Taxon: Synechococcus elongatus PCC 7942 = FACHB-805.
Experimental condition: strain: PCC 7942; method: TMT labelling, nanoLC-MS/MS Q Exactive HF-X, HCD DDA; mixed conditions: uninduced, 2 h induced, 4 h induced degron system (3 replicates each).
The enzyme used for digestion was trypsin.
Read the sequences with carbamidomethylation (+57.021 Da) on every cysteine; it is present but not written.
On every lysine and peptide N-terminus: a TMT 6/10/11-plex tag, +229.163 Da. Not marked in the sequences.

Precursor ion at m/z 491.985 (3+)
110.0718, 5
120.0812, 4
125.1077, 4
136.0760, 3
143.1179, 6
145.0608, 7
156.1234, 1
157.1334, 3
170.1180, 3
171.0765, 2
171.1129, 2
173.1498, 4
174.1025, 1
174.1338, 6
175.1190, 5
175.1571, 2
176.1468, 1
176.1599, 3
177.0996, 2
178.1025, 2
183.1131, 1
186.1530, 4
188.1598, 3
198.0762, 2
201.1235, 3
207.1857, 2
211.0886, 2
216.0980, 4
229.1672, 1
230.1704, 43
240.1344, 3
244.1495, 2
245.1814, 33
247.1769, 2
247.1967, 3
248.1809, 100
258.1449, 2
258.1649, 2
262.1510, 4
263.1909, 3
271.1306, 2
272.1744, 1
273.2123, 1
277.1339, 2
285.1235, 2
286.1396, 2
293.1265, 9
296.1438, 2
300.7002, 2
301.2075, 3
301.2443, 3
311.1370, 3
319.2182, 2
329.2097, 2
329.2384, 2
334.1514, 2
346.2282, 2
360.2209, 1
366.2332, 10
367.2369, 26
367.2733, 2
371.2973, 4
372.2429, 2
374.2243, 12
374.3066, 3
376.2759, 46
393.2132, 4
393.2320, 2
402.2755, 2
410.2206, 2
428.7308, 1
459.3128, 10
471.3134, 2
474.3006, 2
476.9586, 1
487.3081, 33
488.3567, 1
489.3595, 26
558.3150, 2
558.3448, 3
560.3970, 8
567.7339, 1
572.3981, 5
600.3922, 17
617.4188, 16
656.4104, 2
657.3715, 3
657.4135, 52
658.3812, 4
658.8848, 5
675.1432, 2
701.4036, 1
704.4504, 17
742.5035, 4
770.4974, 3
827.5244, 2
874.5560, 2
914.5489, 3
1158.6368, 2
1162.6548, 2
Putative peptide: GSLIGISGALK (very strong, 99%)
Mods: only the fixed ones | Elemental formula: C61[13C]8H122N14[15N]2O18 | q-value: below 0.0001 | Residues the ladder does not order: G1-S2
Annotated peaks:
mz,ion
657.4135,b5
376.2759,y1
230.1704,cleaved tag
487.3081,b3
245.1814,y2^2
489.3595,y2
600.3922,b4
704.4504,y5
617.4188,y4
374.2243,b2
459.3128,a3
560.3970,y3
145.0608,int SG
143.1179,int IG-CO
572.3981,a4
742.5035,a6
216.0980,int SGA
240.1344,int GIS-H2O
914.5489,b8
770.4974,b6
201.1235,int SL
346.2282,a2
171.1129,int IG
874.5560,y7
258.1449,int GIS
300.7002,y4-NH3^2
183.1131,int SL-H2O